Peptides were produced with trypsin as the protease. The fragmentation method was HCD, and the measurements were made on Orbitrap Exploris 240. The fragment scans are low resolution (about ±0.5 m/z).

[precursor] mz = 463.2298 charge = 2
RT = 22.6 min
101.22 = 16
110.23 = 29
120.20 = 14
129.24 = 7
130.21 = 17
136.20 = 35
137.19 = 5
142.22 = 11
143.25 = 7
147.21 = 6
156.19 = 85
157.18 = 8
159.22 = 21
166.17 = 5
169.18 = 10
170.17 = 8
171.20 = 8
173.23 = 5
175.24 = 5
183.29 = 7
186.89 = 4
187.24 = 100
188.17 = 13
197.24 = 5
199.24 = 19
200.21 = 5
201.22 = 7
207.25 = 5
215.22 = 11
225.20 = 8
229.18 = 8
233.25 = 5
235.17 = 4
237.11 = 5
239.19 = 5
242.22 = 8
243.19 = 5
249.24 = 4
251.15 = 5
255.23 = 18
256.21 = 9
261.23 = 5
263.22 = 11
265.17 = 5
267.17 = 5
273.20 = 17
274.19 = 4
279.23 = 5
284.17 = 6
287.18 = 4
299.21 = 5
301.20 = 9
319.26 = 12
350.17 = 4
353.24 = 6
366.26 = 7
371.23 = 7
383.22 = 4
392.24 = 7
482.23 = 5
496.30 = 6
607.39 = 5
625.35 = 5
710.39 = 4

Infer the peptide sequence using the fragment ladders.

At charge 2+, a precursor m/z of 463.2298 gives a neutral mass of 924.445 Da.

From the C-terminus, the y series, with water plus one proton (19.018) as its origin:
y1 156.19: +137.17 = H
y2 255.23: +99.04 = V
y3 383.22: +127.99 = K/Q
y4 496.30: +113.08 = L/I
y5 625.35: +129.05 = E
From the final y ion to the whole peptide (MH+): 300.10 = possibly H + Y, or N + W

Partial sequence: [gap 300.10]EL(K/Q)VH. L stands for leucine or isoleucine, which have the same mass.

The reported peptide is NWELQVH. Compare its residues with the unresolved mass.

- NW: calculated 300.122, observed 300.10
Peptide mass: 924.445 Da (calculated).

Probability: 0.98
Annotated peaks:
y1+: 156.19
y2+: 255.23
y3+: 383.22
y4+: 496.30
y5+: 625.35
b2+: 301.20
y3-NH3+: 366.26
y5-H2O+: 607.39
b2-NH3+: 284.17
a2+: 273.20
Imm-H: 110.23
Imm-W: 159.22